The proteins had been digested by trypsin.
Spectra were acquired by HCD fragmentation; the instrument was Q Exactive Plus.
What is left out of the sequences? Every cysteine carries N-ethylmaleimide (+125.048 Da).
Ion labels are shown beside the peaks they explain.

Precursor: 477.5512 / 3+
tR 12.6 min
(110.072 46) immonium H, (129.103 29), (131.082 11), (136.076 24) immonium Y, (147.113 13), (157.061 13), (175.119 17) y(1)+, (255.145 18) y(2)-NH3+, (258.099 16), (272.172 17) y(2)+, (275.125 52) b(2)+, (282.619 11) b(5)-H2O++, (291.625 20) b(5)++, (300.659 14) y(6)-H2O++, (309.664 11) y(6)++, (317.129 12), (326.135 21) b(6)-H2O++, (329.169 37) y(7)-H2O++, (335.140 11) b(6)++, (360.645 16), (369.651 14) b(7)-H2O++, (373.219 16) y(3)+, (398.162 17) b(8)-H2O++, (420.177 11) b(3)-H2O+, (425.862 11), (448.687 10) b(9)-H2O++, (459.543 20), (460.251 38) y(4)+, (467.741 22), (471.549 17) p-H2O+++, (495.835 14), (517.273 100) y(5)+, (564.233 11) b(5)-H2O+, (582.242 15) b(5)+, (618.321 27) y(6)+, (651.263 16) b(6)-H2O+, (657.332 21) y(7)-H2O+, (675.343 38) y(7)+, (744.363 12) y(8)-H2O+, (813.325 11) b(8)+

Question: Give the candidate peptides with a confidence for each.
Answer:
1) HHYGSSSGTGSTPR (0.99)

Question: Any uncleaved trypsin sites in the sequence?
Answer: Zero missed sites.